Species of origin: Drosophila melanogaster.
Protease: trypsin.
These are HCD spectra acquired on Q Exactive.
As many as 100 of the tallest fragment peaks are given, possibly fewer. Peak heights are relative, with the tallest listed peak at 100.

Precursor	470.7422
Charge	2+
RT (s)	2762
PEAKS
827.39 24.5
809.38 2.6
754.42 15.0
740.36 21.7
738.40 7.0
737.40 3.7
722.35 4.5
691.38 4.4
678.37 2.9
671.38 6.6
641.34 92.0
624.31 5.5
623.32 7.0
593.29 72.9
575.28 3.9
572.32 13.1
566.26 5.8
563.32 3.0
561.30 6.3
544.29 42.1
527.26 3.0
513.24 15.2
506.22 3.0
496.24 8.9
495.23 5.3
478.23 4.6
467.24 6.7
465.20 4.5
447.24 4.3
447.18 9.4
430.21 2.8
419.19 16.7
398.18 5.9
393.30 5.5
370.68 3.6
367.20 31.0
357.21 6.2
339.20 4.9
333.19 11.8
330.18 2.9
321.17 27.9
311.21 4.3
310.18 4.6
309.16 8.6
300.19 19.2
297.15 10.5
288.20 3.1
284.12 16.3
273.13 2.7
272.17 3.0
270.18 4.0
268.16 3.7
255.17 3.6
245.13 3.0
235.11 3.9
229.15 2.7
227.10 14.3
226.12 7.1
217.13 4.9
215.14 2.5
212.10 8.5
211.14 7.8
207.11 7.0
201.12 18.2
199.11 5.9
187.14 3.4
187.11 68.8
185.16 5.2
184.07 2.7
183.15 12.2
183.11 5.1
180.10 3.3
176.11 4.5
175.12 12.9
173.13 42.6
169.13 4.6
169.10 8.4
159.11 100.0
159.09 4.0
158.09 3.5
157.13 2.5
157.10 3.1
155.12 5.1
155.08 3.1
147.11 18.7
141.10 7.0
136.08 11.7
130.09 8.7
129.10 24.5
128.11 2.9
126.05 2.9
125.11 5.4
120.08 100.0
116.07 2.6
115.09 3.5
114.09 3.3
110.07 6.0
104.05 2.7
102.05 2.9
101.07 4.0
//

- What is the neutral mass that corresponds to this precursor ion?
  Neutral mass: 939.470 Da; formula: (m/z − 1.00728) × 2.

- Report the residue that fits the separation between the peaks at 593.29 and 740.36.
  The residue mass of phenylalanine (F) is 147.07, which matches the gap of 147.07.

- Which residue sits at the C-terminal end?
  Residue: lysine (K).

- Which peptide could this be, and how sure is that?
  LSFM[Oxidation]ADLK
Probability correct: 0.99

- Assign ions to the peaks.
  104.05 imm. M | 120.08 imm. F | 129.10 y1-H2O | 130.09 y1-NH3 | 147.11 y1 | 173.13 a2 | 183.11 b2-H2O | 201.12 b2 | 297.15 y5^2 | 330.18 b3-H2O | 357.21 y3-H2O | 370.68 y6^2 | 566.26 b5 | 575.28 y5-H2O | 593.29 y5 | 722.35 y6-H2O | 740.36 y6 | 809.38 y7-H2O | 827.39 y7

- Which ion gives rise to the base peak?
  The identity of the m/z 120.08 peak is imm. F: the immonium ion of phenylalanine.

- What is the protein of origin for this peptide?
  Twenty-four, isoform B (tyf, Q9W4M7), residues 1848 to 1855.

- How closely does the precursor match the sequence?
  The m/z should be 470.7441 in theory, so the error is -3.9 ppm.

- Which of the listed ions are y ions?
  y1, y5, y6 and y7.